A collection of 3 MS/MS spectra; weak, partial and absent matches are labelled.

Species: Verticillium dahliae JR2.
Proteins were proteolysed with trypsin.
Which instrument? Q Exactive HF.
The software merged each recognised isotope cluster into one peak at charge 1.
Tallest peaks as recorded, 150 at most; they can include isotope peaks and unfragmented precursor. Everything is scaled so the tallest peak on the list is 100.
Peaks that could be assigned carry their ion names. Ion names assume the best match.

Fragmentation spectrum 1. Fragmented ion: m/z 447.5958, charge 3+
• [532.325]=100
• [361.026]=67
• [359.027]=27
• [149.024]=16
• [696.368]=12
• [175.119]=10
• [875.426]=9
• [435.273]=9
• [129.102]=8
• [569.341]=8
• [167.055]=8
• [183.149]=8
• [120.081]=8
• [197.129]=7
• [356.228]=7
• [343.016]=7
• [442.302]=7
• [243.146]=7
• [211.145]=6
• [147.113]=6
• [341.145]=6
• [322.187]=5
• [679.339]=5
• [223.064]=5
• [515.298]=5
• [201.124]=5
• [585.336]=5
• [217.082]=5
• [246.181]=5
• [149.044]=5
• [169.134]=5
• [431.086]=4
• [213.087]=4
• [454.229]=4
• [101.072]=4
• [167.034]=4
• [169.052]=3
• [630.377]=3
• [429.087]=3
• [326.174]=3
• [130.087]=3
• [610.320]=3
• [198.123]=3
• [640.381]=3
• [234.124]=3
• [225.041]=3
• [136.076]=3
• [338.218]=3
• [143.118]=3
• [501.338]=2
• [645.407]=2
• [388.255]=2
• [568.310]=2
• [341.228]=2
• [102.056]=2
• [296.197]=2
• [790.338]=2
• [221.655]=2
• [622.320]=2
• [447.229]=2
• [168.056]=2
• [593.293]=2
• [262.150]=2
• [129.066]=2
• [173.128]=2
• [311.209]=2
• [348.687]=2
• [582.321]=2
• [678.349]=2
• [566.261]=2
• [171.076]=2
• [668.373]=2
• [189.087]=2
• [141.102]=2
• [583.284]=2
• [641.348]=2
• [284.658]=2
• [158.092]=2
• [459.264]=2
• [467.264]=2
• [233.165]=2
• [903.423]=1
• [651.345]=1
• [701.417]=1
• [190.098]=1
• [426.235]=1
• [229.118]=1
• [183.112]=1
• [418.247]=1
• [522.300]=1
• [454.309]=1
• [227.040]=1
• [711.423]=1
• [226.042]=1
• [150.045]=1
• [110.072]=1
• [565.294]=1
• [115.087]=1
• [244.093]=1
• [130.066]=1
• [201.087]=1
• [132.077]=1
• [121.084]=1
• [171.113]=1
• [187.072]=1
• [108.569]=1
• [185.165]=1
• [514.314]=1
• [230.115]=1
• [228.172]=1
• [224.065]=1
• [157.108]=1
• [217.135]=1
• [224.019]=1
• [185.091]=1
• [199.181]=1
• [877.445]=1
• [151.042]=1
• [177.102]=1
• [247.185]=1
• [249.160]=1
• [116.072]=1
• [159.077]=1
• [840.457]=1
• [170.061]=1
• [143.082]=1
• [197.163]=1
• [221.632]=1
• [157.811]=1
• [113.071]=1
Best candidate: unknown

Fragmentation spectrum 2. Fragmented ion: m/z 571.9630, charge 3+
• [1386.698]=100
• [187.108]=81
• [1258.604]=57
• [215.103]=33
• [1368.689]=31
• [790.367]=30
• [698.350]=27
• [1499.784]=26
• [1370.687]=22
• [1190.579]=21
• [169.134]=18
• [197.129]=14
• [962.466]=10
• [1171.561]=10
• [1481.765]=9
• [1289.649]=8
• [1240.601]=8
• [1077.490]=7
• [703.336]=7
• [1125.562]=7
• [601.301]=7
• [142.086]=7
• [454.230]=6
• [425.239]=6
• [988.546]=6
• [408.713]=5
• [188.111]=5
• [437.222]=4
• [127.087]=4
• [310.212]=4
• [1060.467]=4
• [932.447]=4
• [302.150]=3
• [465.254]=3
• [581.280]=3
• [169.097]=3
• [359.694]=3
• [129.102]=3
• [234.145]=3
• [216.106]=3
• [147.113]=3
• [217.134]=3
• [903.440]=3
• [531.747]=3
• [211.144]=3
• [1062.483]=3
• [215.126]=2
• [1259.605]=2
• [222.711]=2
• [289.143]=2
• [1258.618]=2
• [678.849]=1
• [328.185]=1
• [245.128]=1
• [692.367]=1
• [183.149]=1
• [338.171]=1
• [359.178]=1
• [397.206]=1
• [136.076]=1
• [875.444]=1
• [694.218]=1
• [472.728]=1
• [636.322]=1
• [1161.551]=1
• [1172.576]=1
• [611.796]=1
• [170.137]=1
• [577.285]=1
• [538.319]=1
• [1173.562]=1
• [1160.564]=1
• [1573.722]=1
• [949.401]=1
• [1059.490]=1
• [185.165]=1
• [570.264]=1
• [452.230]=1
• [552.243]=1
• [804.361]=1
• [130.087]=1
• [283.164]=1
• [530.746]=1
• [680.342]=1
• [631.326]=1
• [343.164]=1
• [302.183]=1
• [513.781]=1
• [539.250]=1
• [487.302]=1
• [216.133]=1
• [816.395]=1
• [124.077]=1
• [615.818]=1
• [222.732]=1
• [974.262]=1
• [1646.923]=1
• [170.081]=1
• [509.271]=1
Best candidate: none found

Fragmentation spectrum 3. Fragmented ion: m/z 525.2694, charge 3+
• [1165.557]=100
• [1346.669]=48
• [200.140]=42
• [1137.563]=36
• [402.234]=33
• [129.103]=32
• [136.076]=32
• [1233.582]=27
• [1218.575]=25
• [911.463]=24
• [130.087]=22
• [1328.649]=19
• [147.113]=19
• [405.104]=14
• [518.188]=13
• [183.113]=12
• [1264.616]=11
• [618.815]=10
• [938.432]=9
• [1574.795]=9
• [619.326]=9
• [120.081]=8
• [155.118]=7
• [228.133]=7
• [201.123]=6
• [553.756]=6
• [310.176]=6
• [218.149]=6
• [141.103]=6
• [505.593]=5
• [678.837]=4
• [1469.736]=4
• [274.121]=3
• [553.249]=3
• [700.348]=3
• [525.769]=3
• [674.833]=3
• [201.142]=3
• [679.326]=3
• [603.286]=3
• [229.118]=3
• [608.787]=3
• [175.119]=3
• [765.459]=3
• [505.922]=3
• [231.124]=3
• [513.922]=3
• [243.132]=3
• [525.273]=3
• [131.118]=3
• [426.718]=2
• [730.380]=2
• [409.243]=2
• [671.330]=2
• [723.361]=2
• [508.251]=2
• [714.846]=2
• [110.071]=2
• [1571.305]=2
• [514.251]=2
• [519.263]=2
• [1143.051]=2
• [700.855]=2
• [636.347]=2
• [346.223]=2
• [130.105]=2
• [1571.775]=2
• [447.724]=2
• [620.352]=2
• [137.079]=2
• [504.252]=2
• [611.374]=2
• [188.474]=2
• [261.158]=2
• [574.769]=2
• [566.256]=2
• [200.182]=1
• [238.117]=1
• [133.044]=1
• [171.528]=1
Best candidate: no confident match